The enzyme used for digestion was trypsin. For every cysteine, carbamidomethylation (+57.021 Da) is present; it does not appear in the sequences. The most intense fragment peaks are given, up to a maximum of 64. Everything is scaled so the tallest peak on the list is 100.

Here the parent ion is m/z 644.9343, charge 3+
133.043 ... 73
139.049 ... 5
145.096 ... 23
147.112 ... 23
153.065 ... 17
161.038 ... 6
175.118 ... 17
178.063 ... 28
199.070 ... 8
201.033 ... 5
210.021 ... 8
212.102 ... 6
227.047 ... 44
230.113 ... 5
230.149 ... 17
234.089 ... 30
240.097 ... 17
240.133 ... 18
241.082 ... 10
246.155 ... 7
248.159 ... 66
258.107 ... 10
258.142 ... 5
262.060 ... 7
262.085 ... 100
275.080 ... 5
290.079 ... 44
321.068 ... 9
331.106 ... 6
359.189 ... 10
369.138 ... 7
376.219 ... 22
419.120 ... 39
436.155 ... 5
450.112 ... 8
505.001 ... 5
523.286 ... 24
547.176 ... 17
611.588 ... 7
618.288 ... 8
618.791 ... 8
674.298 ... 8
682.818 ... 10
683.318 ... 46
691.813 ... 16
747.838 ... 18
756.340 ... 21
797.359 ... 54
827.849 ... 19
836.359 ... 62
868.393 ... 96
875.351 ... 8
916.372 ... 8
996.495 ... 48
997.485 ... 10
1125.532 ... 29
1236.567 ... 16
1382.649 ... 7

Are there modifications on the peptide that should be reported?
No, there is none to report.

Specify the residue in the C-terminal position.
Residue: lysine (K).

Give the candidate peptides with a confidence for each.
TCCEEQEKANCFQTK, secure, 99%

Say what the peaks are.
133.043 imm. C(cam), 147.112 y1, 212.102 int. QT-H2O, 230.113 int. QT, 230.149 y2-H2O, 234.089 a2, 240.097 int. EQ-H2O, 240.133 int. EK-H2O, 248.159 y2, 258.107 int. EQ, 258.142 int. EK, 262.085 b2, 275.080 int. NC, 290.079 int. CE, 321.068 int. CC, 359.189 y3-NH3, 376.219 y3, 419.120 int. CEE, 450.112 int. CCE, 523.286 y4, 547.176 int. CEEQ, 618.288 y10-H2O^2, 618.791 y10-NH3^2, 682.818 y11-H2O^2, 683.318 y5, 691.813 y11^2, 747.838 y12-NH3^2, 756.340 y12^2, 797.359 y6, 827.849 y13-NH3^2, 836.359 y13^2, 868.393 y7, 916.372 y14^2, 996.495 y8, 1125.532 y9, 1236.567 y10-NH3, 1382.649 y11

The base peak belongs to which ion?
The peak at m/z 262.085 belongs to b2, i.e. the first 2 residues (TC), charge 1+.

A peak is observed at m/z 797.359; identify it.
The peak at m/z 797.359 comes from y6, that is, the last 6 residues (NCFQTK), charge 1+.

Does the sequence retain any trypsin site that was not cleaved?
Missed after K8; count 1.

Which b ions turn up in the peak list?
b2.